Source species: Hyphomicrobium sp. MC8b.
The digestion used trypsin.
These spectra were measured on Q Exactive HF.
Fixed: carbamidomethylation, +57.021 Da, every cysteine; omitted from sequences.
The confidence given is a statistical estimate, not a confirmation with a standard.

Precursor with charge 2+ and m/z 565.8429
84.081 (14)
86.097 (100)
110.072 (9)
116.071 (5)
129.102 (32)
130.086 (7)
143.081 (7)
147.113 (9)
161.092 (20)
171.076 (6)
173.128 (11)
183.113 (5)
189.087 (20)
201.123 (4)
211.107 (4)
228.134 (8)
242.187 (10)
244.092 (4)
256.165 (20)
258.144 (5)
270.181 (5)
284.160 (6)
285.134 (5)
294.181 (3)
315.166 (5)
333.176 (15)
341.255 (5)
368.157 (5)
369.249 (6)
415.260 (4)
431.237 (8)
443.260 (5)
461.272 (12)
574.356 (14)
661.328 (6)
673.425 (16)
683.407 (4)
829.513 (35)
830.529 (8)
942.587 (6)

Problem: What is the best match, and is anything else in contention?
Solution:
1. TSIGVVLKGEK (confidence 99%)

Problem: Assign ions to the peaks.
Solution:
imm. K-NH3	84.081
imm. L/I	86.097
y1-H2O	129.102
y1-NH3	130.086
y1	147.113
a2	161.092
b2-H2O	171.076
internal SI-CO	173.128
internal SI-H2O	183.113
b2	189.087
internal SI	201.123
internal LK	242.187
internal GVV	256.165
y2-H2O	258.144
internal IGV	270.181
b3-H2O	284.160
y3-H2O	315.166
y3	333.176
internal VLK	341.255
internal IGVV	369.249
y8^2	415.260
y4-H2O	443.260
y4	461.272
y5	574.356
y6	673.425
y8	829.513

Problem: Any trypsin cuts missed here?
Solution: The missed-cleavage count is 1, with no cut after K8.

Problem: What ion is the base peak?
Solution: You are looking at imm. L/I at m/z 86.097, which corresponds to the immonium ion of leucine or isoleucine.

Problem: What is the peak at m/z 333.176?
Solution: That's y3 at m/z 333.176, in other words the last 3 residues (GEK), charge 1+.

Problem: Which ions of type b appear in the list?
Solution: b2.